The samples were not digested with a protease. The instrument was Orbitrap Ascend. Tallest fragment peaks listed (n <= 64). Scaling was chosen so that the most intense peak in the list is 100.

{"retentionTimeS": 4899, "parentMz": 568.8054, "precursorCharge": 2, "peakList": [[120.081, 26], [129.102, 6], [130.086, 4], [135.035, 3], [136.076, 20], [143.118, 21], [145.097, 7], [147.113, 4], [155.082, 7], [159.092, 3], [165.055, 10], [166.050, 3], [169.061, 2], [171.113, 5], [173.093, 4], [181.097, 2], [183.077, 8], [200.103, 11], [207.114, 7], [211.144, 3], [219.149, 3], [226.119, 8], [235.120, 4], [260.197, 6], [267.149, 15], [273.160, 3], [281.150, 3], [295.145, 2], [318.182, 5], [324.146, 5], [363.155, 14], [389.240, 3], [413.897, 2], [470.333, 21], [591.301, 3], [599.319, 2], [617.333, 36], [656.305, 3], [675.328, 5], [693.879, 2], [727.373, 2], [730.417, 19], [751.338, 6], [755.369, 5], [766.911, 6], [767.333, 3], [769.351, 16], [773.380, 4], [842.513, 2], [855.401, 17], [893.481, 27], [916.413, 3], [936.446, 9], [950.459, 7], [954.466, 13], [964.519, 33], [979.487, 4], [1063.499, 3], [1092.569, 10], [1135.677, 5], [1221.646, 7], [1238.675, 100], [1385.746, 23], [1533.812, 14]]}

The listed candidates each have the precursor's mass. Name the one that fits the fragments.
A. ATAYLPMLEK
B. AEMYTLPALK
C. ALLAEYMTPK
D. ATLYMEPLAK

A (ATAYLPMLEK).

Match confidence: near certain, 98%
Identified fragments:
147.113	y1
389.240	y3
730.417	y6
893.481	y7
964.519	y8
173.093	b2
617.333	b6
129.102	y1-H2O
130.086	y1-NH3
155.082	b2-H2O
226.119	b3-H2O
599.319	b6-H2O
145.097	a2
136.076	imm. Y